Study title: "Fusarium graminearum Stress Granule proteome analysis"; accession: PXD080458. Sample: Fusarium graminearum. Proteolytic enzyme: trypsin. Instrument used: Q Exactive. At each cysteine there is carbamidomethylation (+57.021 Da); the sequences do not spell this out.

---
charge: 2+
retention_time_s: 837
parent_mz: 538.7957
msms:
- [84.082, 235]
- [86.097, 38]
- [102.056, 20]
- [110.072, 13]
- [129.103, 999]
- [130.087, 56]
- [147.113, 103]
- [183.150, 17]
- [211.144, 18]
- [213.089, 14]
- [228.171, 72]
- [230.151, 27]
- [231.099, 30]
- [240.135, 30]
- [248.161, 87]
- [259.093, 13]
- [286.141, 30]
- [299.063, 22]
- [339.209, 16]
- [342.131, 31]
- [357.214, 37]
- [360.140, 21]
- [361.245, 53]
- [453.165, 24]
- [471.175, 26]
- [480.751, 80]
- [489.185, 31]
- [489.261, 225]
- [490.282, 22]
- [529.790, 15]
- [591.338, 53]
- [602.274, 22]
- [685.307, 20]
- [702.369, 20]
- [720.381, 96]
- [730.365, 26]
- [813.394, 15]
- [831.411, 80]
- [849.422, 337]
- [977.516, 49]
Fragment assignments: 147.113 (y1 +K), 248.161 (y2 +T), 361.245 (y3 +L), 591.338 (y5 +TE), 720.381 (y6 +E), 849.422 (y7 +E), 977.516 (y8 +K), 489.261 (y8++), 228.171 (b2 +VK), 357.214 (b3 +E), 129.103 (y1-H2O), 130.087 (y1-NH3), 230.151 (y2-H2O), 702.369 (y6-H2O), 831.411 (y7-H2O), 480.751 (y8-NH3++), 211.144 (b2-NH3), 529.790 (prec-H2O++), 213.089 (int. ET-H2O), 231.099 (int. ET), 259.093 (int. EE), 342.131 (int. EET-H2O), 360.140 (int. EET), 489.185 (int. EETE), 84.082 (immonium K-NH3), 86.097 (immonium L/I), 102.056 (immonium E)
Possible peptides: {"VKEETELTK": 0.99}
Mods: none
Theoretical neutral mass: 1075.5761 Da
Mass error: +0.7 ppm
Bonds covered: 7 of 8
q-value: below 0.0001
Organism: Gibberella zeae
Precursor neutral mass: 1075.577 Da
Order not shown by the fragments: T5-E6